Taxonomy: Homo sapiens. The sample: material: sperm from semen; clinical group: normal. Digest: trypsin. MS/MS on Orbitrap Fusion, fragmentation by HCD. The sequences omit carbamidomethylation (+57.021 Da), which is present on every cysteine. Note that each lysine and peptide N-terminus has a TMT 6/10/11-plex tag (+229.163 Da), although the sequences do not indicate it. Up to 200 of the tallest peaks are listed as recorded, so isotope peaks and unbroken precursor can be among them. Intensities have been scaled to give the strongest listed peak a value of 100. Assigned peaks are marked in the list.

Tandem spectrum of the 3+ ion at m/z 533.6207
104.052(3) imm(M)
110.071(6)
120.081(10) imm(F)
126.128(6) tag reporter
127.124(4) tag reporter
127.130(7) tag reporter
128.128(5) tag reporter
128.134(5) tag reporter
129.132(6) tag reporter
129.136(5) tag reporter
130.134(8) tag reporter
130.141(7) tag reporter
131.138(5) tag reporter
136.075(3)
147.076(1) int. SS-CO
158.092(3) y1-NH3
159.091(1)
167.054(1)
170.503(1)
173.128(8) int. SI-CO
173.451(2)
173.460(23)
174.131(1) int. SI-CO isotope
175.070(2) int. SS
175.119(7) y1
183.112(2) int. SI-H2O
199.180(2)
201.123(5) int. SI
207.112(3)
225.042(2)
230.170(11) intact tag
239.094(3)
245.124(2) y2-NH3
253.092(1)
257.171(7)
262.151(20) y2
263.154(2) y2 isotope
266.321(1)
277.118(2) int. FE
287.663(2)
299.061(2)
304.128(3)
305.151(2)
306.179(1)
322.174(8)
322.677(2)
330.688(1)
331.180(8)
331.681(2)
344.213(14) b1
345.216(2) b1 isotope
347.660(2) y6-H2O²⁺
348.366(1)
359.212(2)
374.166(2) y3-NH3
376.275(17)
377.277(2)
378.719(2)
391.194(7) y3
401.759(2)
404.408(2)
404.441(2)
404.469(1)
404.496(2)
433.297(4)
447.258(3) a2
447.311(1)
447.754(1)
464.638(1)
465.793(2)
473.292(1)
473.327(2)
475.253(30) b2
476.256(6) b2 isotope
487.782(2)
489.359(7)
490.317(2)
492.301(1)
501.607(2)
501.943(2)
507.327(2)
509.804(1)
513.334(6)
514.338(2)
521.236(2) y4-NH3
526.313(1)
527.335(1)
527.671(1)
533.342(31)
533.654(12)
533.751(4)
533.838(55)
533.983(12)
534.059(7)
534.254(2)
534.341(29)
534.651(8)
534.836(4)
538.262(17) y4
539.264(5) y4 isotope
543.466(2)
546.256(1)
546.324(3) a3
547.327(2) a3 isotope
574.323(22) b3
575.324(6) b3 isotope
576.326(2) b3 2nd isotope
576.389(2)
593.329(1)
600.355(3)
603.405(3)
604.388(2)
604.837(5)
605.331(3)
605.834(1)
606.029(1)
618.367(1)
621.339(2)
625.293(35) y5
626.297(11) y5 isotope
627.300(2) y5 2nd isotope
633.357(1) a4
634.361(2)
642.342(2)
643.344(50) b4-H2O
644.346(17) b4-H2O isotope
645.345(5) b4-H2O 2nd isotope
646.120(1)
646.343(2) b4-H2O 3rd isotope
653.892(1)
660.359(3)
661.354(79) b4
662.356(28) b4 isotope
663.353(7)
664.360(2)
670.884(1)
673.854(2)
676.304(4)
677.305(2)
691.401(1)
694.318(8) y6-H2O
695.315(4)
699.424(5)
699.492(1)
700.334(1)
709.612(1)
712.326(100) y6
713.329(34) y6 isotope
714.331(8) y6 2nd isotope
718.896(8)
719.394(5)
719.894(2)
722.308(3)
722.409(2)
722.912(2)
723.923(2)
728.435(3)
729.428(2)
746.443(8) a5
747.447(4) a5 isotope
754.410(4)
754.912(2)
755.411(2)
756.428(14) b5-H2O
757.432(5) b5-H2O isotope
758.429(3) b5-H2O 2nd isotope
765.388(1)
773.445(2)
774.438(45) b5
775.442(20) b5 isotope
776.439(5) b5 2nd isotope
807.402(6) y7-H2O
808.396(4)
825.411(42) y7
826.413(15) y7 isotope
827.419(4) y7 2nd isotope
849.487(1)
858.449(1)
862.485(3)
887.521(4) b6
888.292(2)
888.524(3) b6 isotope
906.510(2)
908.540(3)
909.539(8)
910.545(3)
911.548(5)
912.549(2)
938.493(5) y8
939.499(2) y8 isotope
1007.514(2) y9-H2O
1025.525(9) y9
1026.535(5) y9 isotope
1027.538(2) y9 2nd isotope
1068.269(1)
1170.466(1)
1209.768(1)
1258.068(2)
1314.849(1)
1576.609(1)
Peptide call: NMVSILSSFESR
Probability correct: 99%
Next best: none in contention
Calculated mass: 1597.8337 Da; Precursor error: +4.1 ppm; Bonds covered: 11 of 11; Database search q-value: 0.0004; Protein match: Exocyst complex component 7 (EXOC7, Q9UPT5); Organism: Homo sapiens; Measured neutral mass: 1597.840 Da; Order not shown by the fragments: none